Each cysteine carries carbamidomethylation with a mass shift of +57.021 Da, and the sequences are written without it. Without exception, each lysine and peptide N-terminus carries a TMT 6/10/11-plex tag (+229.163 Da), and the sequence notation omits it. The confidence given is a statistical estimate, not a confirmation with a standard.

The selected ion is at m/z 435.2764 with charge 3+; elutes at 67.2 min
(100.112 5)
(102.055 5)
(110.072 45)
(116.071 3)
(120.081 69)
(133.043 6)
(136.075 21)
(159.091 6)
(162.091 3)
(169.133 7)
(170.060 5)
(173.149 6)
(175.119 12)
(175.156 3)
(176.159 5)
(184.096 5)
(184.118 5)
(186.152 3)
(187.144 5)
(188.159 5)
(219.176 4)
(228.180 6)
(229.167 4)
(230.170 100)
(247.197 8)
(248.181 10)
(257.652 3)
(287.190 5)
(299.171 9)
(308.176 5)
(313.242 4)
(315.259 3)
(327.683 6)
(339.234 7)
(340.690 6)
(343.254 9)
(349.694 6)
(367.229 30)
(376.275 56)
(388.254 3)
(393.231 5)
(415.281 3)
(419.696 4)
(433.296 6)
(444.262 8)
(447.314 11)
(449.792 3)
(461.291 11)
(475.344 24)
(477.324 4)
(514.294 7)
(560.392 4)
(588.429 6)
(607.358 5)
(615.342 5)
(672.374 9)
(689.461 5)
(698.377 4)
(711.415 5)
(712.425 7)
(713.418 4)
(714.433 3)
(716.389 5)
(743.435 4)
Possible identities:
- HFTTLVK 0.98
PTMs: only the fixed ones
Formula: C56[13C]8H104N12[15N]2O14
Monoisotopic mass: 1302.8066 Da
Error: +0.6 ppm
Protein: Chitinase-3-like protein 1 (CHI3L1, A0A8C0M665)
Species: Canis lupus
Matched peaks:
230.170: tag ion
120.081: immonium F
376.275: y1
110.072: immonium H
367.229: b1
475.344: y2
299.171: b3-H2O++
339.234: a1
514.294: b2
588.429: y3
349.694: b4-H2O++
716.389: b4
184.118: b1++
308.176: b3++
615.342: b3
698.377: b4-H2O
257.652: b2++

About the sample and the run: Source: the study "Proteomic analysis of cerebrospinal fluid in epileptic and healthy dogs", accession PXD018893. The sample derives from Canis lupus familiaris. The sample: material: cerebrospinal fluid. Cleaved with trypsin. Tandem mass spectra were obtained on Q Exactive Plus.